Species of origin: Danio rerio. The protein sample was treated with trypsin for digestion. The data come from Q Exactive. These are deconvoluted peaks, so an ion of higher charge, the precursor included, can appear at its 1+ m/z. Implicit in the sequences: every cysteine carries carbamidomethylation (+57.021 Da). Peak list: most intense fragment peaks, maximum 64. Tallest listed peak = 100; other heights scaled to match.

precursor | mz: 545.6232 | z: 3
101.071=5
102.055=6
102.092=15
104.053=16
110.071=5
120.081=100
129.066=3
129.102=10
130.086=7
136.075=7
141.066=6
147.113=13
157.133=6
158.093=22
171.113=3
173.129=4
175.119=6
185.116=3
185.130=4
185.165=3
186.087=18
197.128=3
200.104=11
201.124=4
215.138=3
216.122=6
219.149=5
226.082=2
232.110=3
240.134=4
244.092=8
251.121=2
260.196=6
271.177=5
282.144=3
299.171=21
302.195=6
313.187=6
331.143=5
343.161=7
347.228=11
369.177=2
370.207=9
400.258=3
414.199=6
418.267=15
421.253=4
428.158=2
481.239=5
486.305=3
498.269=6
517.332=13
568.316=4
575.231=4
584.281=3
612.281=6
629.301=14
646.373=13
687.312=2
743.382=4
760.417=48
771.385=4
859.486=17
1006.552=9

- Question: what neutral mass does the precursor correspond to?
  1633.848 Da, found by subtracting 1.00728 from the m/z and multiplying the difference by 3.

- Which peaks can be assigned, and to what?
  147.11 -> y1 +K | 260.20 -> y2 +I | 347.23 -> y3 +S | 418.27 -> y4 +A | 517.33 -> y5 +V | 646.37 -> y6 +E | 760.42 -> y7 +N | 859.49 -> y8 +V | 1006.55 -> y9 +F | 186.09 -> b2 +NA | 299.17 -> b3 +L | 370.21 -> b4 +A | 498.27 -> b5 +Q | 629.30 -> b6 +M | 129.10 -> y1-H2O | 130.09 -> y1-NH3 | 400.26 -> y4-H2O | 201.12 -> y4-NH3 2+ | 743.38 -> y7-NH3 | 282.14 -> b3-NH3 | 481.24 -> b5-NH3 | 612.28 -> b6-NH3 | 158.09 -> a2 | 271.18 -> a3 | 157.13 -> internal AL-CO | 171.11 -> internal VA | 185.13 -> internal AL | 200.10 -> internal AQ | 226.08 -> internal NE-H2O | 244.09 -> internal NE | 313.19 -> internal LAQ | 331.14 -> internal AQM | 343.16 -> internal VNE | 414.20 -> internal NEVA | 101.07 -> imm(Q) | 102.06 -> imm(E) | 104.05 -> imm(M) | 120.08 -> imm(F)

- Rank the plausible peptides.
  NALAQMFVNEVASIK, 0.99

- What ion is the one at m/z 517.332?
  m/z 517.332 is assigned as y5, that is, the last 5 residues (VASIK), charge 1+.

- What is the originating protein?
  Pentraxin family member (apcs, A0A8M1Q134), residues 128 to 142.

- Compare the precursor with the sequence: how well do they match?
  The expected m/z is 545.6239, making the error -1.2 ppm.

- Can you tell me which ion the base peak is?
  The peak at m/z 120.081 belongs to imm(F), i.e. the immonium ion of phenylalanine.